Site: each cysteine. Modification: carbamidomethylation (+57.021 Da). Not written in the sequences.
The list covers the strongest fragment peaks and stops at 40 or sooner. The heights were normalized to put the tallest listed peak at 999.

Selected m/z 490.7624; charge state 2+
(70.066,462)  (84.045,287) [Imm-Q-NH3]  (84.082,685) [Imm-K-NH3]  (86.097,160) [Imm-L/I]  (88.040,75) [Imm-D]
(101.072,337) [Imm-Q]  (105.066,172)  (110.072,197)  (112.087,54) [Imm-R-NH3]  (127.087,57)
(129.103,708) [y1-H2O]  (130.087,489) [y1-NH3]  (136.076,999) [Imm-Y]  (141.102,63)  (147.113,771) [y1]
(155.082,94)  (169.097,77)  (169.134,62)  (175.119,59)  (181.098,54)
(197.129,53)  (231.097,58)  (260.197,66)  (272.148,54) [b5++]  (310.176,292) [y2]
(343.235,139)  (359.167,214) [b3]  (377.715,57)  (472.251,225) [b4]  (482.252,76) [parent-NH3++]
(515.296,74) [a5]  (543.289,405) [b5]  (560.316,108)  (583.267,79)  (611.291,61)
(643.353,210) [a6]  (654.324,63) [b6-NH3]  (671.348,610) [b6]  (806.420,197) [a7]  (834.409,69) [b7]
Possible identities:
1. RSDIAQYK (0.99)
Elemental formula: C42H69N13O14
Error: +1.6 ppm
Backbone bonds with an ion: 5 of 7

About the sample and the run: Proteolytic enzyme: trypsin. Tandem mass spectra were obtained by HCD.